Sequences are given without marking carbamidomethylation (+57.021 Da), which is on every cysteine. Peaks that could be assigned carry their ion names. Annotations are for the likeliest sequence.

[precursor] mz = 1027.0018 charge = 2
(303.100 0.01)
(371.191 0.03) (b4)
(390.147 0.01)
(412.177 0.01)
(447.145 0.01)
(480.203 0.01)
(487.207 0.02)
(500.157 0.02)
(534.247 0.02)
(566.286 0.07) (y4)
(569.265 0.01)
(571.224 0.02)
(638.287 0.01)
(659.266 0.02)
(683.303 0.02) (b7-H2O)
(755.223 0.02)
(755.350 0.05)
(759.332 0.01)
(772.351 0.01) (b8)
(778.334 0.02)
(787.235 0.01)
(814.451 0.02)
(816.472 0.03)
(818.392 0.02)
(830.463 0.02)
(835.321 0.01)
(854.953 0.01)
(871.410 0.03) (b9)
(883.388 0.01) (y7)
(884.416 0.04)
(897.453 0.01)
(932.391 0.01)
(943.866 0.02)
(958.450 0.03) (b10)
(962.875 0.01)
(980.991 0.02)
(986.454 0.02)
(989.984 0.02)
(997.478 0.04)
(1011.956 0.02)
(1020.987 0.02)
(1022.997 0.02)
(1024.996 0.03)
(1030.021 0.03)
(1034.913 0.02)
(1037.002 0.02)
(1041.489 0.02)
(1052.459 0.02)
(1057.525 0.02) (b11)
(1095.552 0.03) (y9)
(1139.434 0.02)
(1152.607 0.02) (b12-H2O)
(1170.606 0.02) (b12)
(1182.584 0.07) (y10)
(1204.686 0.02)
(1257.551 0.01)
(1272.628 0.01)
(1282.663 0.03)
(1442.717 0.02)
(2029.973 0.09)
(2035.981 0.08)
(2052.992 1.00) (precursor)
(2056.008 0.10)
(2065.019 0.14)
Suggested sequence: IAADDNTAVSVLEGMQQYK
Probability correct: 90%
Precursor error: +2.8 ppm
Explained intensity: 51%
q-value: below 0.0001
Observed mass: 2051.989 Da

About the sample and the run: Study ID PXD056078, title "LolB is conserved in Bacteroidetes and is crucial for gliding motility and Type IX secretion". The sample material stems from Flavobacterium johnsoniae. The sample was digested using trypsin. Source instrument: timsTOF Pro.